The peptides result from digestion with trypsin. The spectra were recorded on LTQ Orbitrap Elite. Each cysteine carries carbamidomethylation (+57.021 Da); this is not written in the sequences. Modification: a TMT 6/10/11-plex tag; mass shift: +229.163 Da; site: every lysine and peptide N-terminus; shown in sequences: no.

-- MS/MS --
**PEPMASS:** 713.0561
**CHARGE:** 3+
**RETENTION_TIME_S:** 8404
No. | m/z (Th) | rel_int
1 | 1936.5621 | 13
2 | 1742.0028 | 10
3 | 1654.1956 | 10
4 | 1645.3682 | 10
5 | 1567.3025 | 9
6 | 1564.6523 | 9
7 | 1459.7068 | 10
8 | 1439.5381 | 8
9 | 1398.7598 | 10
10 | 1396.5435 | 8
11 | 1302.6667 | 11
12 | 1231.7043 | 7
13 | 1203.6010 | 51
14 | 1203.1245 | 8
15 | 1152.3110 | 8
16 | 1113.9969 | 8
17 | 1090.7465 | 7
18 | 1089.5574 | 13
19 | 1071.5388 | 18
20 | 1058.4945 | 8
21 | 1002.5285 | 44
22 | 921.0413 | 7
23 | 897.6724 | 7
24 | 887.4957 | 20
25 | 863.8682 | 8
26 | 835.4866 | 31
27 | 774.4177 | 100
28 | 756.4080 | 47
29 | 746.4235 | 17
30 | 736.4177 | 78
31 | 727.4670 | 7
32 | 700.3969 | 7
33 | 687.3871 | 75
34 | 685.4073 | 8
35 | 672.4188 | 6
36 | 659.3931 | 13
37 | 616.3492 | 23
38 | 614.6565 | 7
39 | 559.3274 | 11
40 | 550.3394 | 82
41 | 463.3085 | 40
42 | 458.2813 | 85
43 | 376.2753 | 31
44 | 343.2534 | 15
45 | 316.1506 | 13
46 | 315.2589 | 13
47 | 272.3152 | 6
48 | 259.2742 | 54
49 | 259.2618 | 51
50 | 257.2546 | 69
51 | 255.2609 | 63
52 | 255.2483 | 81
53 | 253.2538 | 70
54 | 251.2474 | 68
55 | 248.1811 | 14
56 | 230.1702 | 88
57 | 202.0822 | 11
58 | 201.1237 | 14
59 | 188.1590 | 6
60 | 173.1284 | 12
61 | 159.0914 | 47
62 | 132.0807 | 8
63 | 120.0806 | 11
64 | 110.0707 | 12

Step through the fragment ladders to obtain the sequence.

The precursor, m/z 713.0561 with charge state 3+, has neutral mass 2136.146 Da.

Reading from the C-terminal end, the y series starts at water plus a proton (19.018):
y1 376.2753: +357.2575 = K(+229.16)
y2 463.3085: +87.0332 = S
y3 550.3394: +87.0309 = S
y4 736.4177: +186.0783 = W
y5 835.4866: +99.0689 = V
How far from the last y ion to MH+? 1301.67 = a stretch that the mass alone does not identify

The b series goes from the N-terminus, and its starting value is a proton (1.007):
b1 343.2534: +342.2461 = L/I with the terminal +229.16
b2 458.2813: +115.0279 = maybe D
b3 559.3274: +101.0461 = T
b4 616.3492: +57.0218 = G
b5 687.3871: +71.0379 = A
b6 774.4177: +87.0306 = S
b7 887.4957: +113.0780 = L/I
b8 1002.5285: +115.0328 = D
b9 1089.5574: +87.0289 = S
b10 1203.6010: +114.0436 = N
b11 1302.6667: +99.0657 = V

Putting the steps together: L{115.0279}TGASLDSNVVWSSK. This is not a full sequence. Each L may be isoleucine.

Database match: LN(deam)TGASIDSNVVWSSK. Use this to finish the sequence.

115.0279: N(deam), 115.027 by calculation
Total: 2136.147 Da calculated, 2136.146 Da from the precursor.

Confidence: 0.99
Ion assignments:
  376.2753 y1
  463.3085 y2
  550.3394 y3
  736.4177 y4
  835.4866 y5
  343.2534 b1
  458.2813 b2
  559.3274 b3
  616.3492 b4
  687.3871 b5
  774.4177 b6
  887.4957 b7
  1002.5285 b8
  1089.5574 b9
  1203.6010 b10
  1302.6667 b11
  756.4080 b6-H2O
  315.2589 a1
  659.3931 a5
  746.4235 a6
  173.1284 SI-CO internal
  201.1237 SI internal
  202.0822 SN internal
  316.1506 SID internal
  159.0914 imm W
  230.1702 intact tag